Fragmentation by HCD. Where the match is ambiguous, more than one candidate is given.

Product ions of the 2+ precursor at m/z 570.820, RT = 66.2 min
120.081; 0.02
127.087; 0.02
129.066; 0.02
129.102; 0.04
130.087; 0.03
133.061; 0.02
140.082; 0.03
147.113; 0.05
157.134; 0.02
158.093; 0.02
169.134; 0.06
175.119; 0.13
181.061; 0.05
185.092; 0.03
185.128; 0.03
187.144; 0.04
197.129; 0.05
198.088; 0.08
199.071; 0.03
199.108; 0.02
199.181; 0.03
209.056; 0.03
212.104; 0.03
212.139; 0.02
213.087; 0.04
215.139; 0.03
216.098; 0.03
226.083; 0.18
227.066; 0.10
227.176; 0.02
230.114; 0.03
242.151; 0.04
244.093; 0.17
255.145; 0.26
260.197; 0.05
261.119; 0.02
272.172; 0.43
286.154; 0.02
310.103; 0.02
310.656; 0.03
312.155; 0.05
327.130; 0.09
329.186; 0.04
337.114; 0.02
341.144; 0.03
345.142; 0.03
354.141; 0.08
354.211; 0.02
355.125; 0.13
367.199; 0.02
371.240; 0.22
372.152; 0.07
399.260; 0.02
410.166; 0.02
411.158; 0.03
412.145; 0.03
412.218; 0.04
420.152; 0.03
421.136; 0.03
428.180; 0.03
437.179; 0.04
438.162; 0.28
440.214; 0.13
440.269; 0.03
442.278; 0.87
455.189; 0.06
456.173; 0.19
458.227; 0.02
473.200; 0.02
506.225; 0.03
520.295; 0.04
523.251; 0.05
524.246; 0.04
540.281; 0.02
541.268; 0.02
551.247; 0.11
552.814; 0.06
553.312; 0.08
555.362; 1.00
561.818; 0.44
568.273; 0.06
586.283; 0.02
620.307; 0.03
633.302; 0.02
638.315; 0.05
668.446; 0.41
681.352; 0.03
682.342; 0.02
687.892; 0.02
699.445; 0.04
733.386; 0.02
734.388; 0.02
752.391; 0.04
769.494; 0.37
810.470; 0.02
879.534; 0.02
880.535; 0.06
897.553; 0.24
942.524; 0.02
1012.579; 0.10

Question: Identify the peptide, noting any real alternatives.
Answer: QDQTLIAVPR, probability 0.90

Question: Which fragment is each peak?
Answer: 175.119 -> y1+ +R, 272.172 -> y2+ +P, 371.240 -> y3+ +V, 442.278 -> y4+ +A, 555.362 -> y5+ +I, 668.446 -> y6+ +L, 769.494 -> y7+ +T, 897.553 -> y8+ +Q, 1012.579 -> y9+ +D, 244.093 -> b2+ +QD, 372.152 -> b3+ +Q, 473.200 -> b4+ +T, 586.283 -> b5+ +L, 158.093 -> y1-NH3+, 255.145 -> y2-NH3+, 354.211 -> y3-NH3+, 879.534 -> y8-H2O+, 226.083 -> b2-H2O+, 227.066 -> b2-NH3+, 354.141 -> b3-H2O+, 355.125 -> b3-NH3+, 455.189 -> b4-H2O+, 456.173 -> b4-NH3+, 568.273 -> b5-H2O+, 681.352 -> b6-H2O+, 682.342 -> b6-NH3+, 752.391 -> b7-H2O+, 216.098 -> a2+, 561.818 -> parent-H2O++, 157.134 -> IA-CO internal, 169.134 -> VP-CO internal, 185.128 -> IA internal, 187.144 -> TL-CO internal, 197.129 -> VP internal, 199.181 -> LI-CO internal, 212.104 -> QT-H2O internal, 215.139 -> TL internal, 227.176 -> LI internal, 230.114 -> QT internal, 327.130 -> DQT-H2O internal, 345.142 -> DQT internal, 399.260 -> TLIA internal, 458.227 -> DQTL internal